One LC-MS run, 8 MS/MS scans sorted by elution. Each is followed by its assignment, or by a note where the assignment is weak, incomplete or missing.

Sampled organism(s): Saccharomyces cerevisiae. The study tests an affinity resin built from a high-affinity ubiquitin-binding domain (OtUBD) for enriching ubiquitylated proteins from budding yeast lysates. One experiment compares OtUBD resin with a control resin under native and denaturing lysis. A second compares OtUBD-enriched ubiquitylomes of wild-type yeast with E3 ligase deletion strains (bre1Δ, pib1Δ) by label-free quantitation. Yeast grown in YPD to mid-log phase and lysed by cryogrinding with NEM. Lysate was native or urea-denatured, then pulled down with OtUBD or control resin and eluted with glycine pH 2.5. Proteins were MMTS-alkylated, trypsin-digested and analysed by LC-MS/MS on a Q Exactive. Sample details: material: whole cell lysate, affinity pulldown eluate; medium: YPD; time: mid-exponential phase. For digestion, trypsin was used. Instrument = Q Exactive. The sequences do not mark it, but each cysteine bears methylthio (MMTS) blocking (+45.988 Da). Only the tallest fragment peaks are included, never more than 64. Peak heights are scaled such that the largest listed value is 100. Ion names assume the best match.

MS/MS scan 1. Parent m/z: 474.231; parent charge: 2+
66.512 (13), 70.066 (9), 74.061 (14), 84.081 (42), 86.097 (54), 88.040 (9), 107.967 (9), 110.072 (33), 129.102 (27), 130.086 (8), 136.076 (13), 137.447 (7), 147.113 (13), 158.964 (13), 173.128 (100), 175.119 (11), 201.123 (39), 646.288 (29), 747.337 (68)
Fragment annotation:
175.119 y1
646.288 y6
747.337 y7
201.123 b2
173.128 a2
74.061 imm(T)
86.097 imm(L/I)
88.040 imm(D)
Potential peptides:
  SLTGNGQDR, 90%
Modified residues: none
Chemical formula: C36H62N14O16
Protein match: GPI transamidase component GPI16 (GPI16, P38875)
Species: Saccharomyces cerevisiae

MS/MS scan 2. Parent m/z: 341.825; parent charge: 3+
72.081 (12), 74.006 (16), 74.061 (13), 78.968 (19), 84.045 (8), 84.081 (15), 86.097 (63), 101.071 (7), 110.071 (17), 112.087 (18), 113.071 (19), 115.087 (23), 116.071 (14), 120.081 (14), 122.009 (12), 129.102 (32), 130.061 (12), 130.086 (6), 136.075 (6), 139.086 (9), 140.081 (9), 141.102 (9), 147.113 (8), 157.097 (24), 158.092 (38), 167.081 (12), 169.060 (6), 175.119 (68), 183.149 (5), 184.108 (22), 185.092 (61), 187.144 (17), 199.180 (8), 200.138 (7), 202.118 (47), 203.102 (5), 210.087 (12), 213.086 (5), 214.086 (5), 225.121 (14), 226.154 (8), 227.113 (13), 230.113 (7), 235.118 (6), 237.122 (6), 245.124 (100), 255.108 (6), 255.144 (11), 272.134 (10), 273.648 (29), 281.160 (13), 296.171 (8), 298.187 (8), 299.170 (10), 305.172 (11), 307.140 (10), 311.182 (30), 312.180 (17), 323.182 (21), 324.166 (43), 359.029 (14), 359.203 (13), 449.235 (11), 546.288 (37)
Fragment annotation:
175.119 y1
312.180 y2
449.235 y3
225.121 y3^2+
546.288 y4
273.648 y4^2+
158.092 y1-NH3
122.009 a1
74.061 imm(T)
86.097 imm(L/I)
110.071 imm(H)
112.087 imm(R-NH3)
Potential peptides:
  CNLTPHHR, 99%
Modified residues: only the fixed ones
Chemical formula: C41H66N16O11S2
Protein match: Glutamate--tRNA ligase, cytoplasmic (GUS1, P46655)
Species: Saccharomyces cerevisiae

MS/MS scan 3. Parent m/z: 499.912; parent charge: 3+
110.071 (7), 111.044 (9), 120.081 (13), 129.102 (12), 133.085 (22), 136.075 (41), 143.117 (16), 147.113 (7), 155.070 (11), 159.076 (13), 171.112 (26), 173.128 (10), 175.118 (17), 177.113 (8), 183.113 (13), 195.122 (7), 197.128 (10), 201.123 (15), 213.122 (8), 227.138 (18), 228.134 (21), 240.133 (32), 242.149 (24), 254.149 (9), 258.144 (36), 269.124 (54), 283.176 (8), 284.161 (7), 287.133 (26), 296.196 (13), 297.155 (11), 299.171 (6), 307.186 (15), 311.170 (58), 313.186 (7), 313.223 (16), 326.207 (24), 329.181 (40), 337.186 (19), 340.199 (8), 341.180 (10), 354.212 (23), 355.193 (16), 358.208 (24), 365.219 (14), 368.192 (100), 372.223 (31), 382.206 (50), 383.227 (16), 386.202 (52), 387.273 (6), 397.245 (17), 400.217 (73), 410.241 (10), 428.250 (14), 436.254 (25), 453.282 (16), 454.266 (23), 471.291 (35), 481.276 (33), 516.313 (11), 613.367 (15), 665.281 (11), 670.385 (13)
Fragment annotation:
175.118 y1
387.273 y3
516.313 y4
613.367 y5
307.186 y5^2+
670.385 y6
665.281 b5
136.075 imm(Y)
Potential peptides:
  KDYEEYGPEIVR, 90%
Modified residues: none
Chemical formula: C67H100N16O23
Protein match: Actin-related protein 3 (ARP3, P47117)
Species: Saccharomyces cerevisiae

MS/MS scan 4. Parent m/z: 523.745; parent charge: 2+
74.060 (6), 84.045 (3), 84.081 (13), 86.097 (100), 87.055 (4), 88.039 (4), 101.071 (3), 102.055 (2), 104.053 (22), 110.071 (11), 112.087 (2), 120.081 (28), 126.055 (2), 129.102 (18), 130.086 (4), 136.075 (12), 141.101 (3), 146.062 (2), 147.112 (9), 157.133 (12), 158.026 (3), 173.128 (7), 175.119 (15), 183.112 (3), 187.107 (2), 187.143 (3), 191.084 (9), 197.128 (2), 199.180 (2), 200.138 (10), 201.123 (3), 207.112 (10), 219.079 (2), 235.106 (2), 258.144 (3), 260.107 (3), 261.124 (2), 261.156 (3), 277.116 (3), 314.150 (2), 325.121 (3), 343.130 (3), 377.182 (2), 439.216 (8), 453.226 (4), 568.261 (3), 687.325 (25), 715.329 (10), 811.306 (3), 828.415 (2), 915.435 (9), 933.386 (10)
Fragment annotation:
147.112 y1
439.216 y3
568.261 y4
715.329 y5
828.415 y6
915.435 y7
219.079 b2
129.102 y1-H2O
130.086 y1-NH3
258.144 y2-H2O
314.150 b3-H2O
191.084 a2
173.128 int(SL-CO)
183.112 int(SL-H2O)
201.123 int(SL)
277.116 int(FE)
84.045 imm(E-H2O)
84.081 imm(K-NH3)
86.097 imm(L/I)
102.055 imm(E)
104.053 imm(M)
120.081 imm(F)
136.075 imm(Y)
Potential peptides:
  MSLFEYEK, 99%
Modified residues: none
Chemical formula: C48H71N9O15S
Protein match: Class E vacuolar protein-sorting machinery protein HSE1 (HSE1, P38753)
Species: Saccharomyces cerevisiae

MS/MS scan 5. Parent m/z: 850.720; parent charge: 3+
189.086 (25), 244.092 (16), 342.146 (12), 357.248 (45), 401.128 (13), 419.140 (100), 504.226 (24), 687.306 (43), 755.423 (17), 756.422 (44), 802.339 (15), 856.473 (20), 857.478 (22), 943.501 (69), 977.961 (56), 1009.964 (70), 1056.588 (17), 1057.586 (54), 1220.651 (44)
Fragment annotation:
687.306 y5
802.339 y6
1009.964 y17^2+
189.086 b2
419.140 b4
977.961 y17-CH4SO^2+
401.128 b4-H2O
342.146 int(PPM[+15.9949])
Potential peptides:
  STDDIPPM[+15.9949]PEGHQLTIDYYEGR, 60%

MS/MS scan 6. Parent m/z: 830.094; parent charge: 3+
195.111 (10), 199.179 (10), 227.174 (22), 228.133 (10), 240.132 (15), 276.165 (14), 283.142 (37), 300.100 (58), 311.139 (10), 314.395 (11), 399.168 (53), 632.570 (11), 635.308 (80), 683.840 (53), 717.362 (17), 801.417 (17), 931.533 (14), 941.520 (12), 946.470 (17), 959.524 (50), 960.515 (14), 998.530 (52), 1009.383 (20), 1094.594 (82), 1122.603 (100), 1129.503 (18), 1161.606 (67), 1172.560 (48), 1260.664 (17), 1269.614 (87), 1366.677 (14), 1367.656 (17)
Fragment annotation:
717.362 y6
946.470 y9
1172.560 y11
1269.614 y12
635.308 y12^2+
1366.677 y13
683.840 y13^2+
959.524 b9
1122.603 b10
941.520 b9-H2O
931.533 a9
1094.594 a10
195.111 int(PP)
283.142 int(FY-CO)
311.139 int(FY)
Potential peptides:
  LGTRPSSLFYPPPEGTAPYQGPR, 90%
Modified residues: none
Chemical formula: C114H170N30O33
Protein match: Bud site selection protein 9 (BUD9, P53226)
Species: Saccharomyces cerevisiae

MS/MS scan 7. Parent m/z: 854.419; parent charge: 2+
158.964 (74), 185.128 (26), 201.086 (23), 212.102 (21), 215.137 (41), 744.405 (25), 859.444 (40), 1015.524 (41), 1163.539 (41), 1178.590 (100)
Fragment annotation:
744.405 y6
859.444 y7
1015.524 y9
1178.590 y10
185.128 b2
201.086 int(AE)
Potential peptides:
  LAESEYGVDAALWQR, 90%
Modified residues: none
Chemical formula: C76H114N20O25
Protein match: Cell morphogenesis protein PAG1 (TAO3, P40468)
Species: Saccharomyces cerevisiae

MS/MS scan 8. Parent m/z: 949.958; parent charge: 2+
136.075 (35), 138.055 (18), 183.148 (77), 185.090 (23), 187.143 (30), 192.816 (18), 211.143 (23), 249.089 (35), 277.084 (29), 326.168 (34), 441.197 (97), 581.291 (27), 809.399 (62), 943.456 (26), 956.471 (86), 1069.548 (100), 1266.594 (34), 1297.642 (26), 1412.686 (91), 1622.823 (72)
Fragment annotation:
581.291 y5
809.399 y7
956.471 y8
1069.548 y9
1412.686 y12
1622.823 y14
277.084 b2
249.089 a2
183.148 int(PI-CO)
211.143 int(PI)
326.168 int(PID)
441.197 int(PIDD)
Potential peptides:
  M[+15.9949]EPIDDILFEVTDAFK, 45%
  M[+15.9949]EPIDDLLFEVTDAFK, 45%
The sequence fits with Ile and with Leu.